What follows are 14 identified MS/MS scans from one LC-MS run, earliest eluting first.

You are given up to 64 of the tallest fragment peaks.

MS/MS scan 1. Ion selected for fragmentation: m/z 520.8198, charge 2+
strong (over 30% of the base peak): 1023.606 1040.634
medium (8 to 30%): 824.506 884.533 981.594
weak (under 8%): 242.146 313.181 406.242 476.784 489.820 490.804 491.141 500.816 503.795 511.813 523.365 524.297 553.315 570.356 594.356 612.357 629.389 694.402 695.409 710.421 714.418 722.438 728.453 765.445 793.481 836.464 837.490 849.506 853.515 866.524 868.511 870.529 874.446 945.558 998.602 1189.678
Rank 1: AVAAVAARRR [90%]
Modifications: none
Stretches of unproven order: A1-V2, A6-R8
Interpreted peaks: 629.389 y5 | 728.453 y6 | 870.529 y8 | 242.146 b3 | 313.181 b4 | 710.421 b8 | 866.524 b9 | 612.357 y5-NH3 | 853.515 y8-NH3 | 476.784 y9-NH3(2+) | 849.506 b9-NH3 | 511.813 parent-H2O(2+) | 1040.634 parent

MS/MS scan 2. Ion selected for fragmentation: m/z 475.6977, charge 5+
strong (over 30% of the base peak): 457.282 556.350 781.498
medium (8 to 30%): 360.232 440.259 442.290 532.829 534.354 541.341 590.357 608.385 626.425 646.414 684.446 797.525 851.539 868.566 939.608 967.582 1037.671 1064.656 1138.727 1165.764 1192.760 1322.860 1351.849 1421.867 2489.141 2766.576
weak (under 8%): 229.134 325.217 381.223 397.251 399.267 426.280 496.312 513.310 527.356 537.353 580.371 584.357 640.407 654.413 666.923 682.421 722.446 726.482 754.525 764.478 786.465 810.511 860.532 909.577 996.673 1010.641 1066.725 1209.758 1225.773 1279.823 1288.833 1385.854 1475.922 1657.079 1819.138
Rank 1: TAAAGGKKVKKAAKPSVPKVPKGR [90%]
Modifications: none
Stretches of unproven order: T1-K7, V9-A13, S16-V17, K22-R24
Interpreted peaks: 360.232 y3 | 457.282 y4 | 556.350 y5 | 684.446 y6 | 781.498 y7 | 967.582 y9 | 1064.656 y10 | 532.829 y10(2+) | 1192.760 y11 | 909.577 y17(2+) | 229.134 b8(3+) | 1819.138 b19 | 440.259 y4-NH3 | 764.478 y7-NH3 | 325.217 int(VPK) | 399.267 int(KKAA)

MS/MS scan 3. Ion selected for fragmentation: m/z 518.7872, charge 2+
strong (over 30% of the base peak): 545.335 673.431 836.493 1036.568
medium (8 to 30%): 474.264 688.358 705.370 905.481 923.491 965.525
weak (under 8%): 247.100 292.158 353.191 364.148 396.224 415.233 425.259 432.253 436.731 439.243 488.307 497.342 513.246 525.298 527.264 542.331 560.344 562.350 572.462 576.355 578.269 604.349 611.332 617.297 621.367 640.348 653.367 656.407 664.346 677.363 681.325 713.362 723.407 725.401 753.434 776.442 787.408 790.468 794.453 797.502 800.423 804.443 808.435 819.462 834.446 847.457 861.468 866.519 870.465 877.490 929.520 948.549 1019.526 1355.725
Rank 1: AEYKGRVTL [99%]
Modifications: none
Stretches of unproven order: none
Interpreted peaks: 488.307 y4 | 545.335 y5 | 673.431 y6 | 836.493 y7 | 965.525 y8 | 364.148 b3 | 705.370 b6 | 353.191 b6(2+) | 804.443 b7 | 905.481 b8 | 656.407 y6-NH3 | 819.462 y7-NH3 | 474.264 y8-H2O(2+) | 688.358 b6-NH3 | 787.408 b7-NH3 | 677.363 a6 | 776.442 a7 | 877.490 a8 | 1036.568 parent

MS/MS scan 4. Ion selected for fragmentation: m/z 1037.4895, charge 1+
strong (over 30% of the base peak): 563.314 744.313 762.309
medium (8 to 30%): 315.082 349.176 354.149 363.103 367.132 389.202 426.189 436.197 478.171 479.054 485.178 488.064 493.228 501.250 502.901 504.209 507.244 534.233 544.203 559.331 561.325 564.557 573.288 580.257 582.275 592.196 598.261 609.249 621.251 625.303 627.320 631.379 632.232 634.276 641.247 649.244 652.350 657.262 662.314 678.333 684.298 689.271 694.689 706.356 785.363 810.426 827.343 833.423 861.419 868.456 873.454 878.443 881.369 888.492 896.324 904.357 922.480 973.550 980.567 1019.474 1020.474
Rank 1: DIMDSSLTR [99%]
Modifications: none
Stretches of unproven order: I2-M3, T8-R9
Interpreted peaks: 563.314 y5 | 678.333 y6 | 922.480 y8 | 649.244 b6 | 762.309 b7 | 544.203 b5-H2O | 744.313 b7-H2O | 621.251 a6 | 1019.474 parent-H2O | 1020.474 parent-NH3 | 389.202 int(SSLT)

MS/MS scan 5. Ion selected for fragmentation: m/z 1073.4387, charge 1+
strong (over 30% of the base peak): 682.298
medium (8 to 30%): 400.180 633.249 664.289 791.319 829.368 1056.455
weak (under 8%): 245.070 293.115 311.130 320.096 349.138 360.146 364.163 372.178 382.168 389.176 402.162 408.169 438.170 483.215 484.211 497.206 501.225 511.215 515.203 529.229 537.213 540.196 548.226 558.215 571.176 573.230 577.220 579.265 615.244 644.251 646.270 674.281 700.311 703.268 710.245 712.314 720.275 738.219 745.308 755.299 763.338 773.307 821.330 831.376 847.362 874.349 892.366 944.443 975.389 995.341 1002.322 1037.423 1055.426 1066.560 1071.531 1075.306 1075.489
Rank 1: DEFPGSSATY [99%]
Modifications: none
Stretches of unproven order: D1-E2, P4-S6
Interpreted peaks: 682.298 y7 | 829.368 y8 | 245.070 b2 | 633.249 b6 | 720.275 b7 | 791.319 b8 | 892.366 b9 | 664.289 y7-H2O | 615.244 b6-H2O | 773.307 b8-H2O | 874.349 b9-H2O | 1055.426 parent-H2O | 389.176 int(FPGS) | 400.180 int(PGSSA) | 501.225 int(PGSSAT)

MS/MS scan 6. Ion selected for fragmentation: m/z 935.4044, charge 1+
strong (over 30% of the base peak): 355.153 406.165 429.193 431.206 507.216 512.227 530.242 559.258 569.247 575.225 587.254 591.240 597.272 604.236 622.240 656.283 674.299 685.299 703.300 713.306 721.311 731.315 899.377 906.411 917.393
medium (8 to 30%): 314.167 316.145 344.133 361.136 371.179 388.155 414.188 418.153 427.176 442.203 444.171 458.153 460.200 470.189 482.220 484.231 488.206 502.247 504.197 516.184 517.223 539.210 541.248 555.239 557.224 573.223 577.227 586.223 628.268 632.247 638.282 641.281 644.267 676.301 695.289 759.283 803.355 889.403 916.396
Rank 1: DVVDTGSGW [99%]
Modifications: none
Stretches of unproven order: D1-V2
Interpreted peaks: 406.165 y4 | 507.216 y5 | 622.240 y6 | 721.311 y7 | 314.167 b3 | 429.193 b4 | 530.242 b5 | 587.254 b6 | 674.299 b7 | 731.315 b8 | 388.155 y4-H2O | 604.236 y6-H2O | 703.300 y7-H2O | 512.227 b5-H2O | 569.247 b6-H2O | 656.283 b7-H2O | 713.306 b8-H2O | 502.247 a5 | 917.393 parent-H2O | 316.145 int(VDT) | 361.136 int(DTGS)

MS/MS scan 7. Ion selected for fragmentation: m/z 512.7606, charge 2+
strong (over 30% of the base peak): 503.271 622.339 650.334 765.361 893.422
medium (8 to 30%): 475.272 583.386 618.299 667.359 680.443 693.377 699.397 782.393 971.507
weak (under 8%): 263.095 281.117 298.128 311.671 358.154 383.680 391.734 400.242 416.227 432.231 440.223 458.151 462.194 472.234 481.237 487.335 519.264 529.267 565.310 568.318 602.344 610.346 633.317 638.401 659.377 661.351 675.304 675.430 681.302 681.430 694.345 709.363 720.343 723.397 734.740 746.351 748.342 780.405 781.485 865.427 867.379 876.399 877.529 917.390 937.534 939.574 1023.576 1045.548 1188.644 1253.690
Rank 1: FRAGAFDQL [95%]
Modifications: none
Stretches of unproven order: F1-G4
Interpreted peaks: 432.231 b4 | 503.271 b5 | 650.334 b6 | 765.361 b7 | 893.422 b8 | 358.154 y3-NH3 | 748.342 b7-NH3 | 876.399 b8-NH3 | 475.272 a5 | 622.339 a6 | 865.427 a8 | 462.194 int(AFDQ)

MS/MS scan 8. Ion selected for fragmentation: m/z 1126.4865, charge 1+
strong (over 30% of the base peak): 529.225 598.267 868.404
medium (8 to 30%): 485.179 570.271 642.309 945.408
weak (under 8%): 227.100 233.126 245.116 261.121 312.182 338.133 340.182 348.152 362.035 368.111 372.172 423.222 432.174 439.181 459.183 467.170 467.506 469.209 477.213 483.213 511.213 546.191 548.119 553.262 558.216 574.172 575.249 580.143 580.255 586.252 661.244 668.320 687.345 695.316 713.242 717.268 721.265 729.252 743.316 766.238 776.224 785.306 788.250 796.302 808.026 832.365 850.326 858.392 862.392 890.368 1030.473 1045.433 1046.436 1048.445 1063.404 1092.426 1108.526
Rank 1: EEPEIPYSY [99%]
Modifications: none
Stretches of unproven order: P3-E4
Interpreted peaks: 432.174 y3 | 529.225 y4 | 642.309 y5 | 868.404 y7 | 485.179 b4 | 598.267 b5 | 695.316 b6 | 858.392 b7 | 945.408 b8 | 511.213 y4-H2O | 467.170 b4-H2O | 580.255 b5-H2O | 570.271 a5 | 227.100 int(EP) | 233.126 int(PY-CO) | 261.121 int(PY) | 340.182 int(PEI) | 348.152 int(PYS)

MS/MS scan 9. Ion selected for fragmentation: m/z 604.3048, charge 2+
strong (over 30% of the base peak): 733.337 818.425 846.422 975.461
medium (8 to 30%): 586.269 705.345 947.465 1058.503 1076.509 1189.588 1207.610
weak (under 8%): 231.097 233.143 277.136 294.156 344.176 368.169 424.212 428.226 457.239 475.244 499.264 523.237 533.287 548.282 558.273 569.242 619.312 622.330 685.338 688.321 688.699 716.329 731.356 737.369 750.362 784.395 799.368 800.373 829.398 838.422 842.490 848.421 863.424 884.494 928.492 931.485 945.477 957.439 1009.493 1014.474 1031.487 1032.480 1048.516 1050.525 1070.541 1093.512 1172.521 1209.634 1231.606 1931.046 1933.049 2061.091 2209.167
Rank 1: HRYEFLETL [99%]
Modifications: none
Stretches of unproven order: R2-E4
Interpreted peaks: 233.143 y2 | 622.330 y5 | 1070.541 y8 | 586.269 b4 | 733.337 b5 | 846.422 b6 | 975.461 b7 | 1076.509 b8 | 344.176 y3-H2O | 277.136 b2-NH3 | 569.242 b4-NH3 | 829.398 b6-NH3 | 957.439 b7-H2O | 1058.503 b8-H2O | 558.273 a4 | 705.345 a5 | 818.425 a6 | 947.465 a7 | 1048.516 a8 | 1207.610 parent | 231.097 int(ET)

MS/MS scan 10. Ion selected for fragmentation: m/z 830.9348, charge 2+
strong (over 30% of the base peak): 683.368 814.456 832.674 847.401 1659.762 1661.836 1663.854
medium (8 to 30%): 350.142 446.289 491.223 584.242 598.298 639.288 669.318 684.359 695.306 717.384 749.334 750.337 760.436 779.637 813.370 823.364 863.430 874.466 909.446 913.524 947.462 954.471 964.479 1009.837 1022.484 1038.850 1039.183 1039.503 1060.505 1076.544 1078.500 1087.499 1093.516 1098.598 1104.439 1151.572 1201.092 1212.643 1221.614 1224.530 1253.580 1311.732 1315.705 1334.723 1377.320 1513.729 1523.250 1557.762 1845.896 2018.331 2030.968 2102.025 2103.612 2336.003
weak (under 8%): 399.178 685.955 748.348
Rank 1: YWVNGQVPDGVSKVL [90%]
Modifications: none
Stretches of unproven order: Y1-W2, G5-Q6, P8-V11, S12-L15
Interpreted peaks: 446.289 y4 | 814.456 y8 | 913.524 y9 | 1098.598 y11 | 1212.643 y12 | 1311.732 y13 | 350.142 b2 | 847.401 b7

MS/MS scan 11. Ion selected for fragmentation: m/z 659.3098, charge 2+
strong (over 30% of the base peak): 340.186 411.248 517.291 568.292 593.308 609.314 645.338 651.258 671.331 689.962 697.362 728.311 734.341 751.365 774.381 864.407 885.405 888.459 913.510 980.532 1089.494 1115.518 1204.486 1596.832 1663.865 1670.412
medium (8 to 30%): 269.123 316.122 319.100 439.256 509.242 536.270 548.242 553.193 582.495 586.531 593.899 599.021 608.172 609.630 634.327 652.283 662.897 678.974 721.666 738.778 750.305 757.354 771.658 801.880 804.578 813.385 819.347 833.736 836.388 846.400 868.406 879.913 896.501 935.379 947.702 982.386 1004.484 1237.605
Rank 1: DIPELVNM(+15.99)GQW [90%]
Modifications: oxidation on M8
Stretches of unproven order: D1-I2, P3-L5, N7-W11
Interpreted peaks: 651.258 y5 | 750.305 y6 | 1089.494 y9 | 568.292 b5 | 316.122 y2-NH3 | 846.400 y7-NH3

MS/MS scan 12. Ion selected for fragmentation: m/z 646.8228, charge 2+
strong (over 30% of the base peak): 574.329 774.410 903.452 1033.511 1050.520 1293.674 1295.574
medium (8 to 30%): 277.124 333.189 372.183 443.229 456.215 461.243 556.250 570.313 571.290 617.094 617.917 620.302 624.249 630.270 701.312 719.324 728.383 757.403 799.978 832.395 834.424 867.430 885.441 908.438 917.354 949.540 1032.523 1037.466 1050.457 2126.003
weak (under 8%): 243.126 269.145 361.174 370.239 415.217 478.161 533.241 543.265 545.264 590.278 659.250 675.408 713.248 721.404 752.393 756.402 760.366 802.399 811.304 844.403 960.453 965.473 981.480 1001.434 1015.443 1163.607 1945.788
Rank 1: ELFEEALQKW [99%]
Modifications: none
Stretches of unproven order: E5-A6, K9-W10
Interpreted peaks: 333.189 y2 | 461.243 y3 | 574.329 y4 | 774.410 y6 | 903.452 y7 | 1050.520 y8 | 1163.607 y9 | 243.126 b2 | 719.324 b6 | 832.395 b7 | 960.453 b8 | 756.402 y6-H2O | 757.403 y6-NH3 | 885.441 y7-H2O | 443.229 y7-H2O(2+) | 1032.523 y8-H2O | 1033.511 y8-NH3 | 372.183 b3-H2O | 630.270 b5-H2O | 701.312 b6-H2O | 370.239 int(LQK)

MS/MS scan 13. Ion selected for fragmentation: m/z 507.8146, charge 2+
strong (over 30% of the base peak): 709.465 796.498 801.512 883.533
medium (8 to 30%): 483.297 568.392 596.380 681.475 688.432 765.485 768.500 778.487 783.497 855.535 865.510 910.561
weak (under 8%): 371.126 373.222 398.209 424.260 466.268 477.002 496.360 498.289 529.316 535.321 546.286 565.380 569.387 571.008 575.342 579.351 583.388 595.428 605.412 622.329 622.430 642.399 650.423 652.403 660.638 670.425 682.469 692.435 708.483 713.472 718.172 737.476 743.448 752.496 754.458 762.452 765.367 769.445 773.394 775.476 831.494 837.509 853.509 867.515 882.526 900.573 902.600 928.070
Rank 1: NVIRLISSL [99%]
Modifications: none
Stretches of unproven order: none
Interpreted peaks: 688.432 y6 | 801.512 y7 | 900.573 y8 | 483.297 b4 | 596.380 b5 | 709.465 b6 | 796.498 b7 | 883.533 b8 | 670.425 y6-H2O | 783.497 y7-H2O | 466.268 b4-NH3 | 579.351 b5-NH3 | 692.435 b6-NH3 | 778.487 b7-H2O | 865.510 b8-H2O | 568.392 a5 | 681.475 a6 | 768.500 a7 | 855.535 a8 | 496.360 int(IRLI) | 569.387 a5 iso1 | 682.469 a6 iso1

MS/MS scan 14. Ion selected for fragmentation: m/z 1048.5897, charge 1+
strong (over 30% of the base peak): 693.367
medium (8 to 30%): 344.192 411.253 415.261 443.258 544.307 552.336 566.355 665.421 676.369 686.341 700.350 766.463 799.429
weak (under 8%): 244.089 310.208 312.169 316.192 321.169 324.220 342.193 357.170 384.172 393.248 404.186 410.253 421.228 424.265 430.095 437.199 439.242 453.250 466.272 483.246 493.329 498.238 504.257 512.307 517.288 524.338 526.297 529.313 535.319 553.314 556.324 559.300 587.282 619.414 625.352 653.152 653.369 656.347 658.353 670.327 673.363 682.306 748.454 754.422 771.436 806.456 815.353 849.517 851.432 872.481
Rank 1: ELIPLVTTY [98%]
Modifications: none
Stretches of unproven order: E1-L2, T8-Y9
Interpreted peaks: 384.172 y3 | 483.246 y4 | 693.367 y6 | 806.456 y7 | 453.250 b4 | 566.355 b5 | 665.421 b6 | 766.463 b7 | 748.454 b7-H2O | 849.517 b8-H2O | 310.208 int(PLV) | 324.220 int(LIP) | 411.253 int(PLVT) | 512.307 int(PLVTT)

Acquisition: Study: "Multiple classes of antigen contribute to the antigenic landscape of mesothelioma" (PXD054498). Organism: Homo sapiens. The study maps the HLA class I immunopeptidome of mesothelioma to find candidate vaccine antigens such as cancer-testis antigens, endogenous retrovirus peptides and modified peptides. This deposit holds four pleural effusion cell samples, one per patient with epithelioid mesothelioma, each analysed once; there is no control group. Enzyme: none (no digestion step). The instrument was Bruker Daltonics timsTOF series.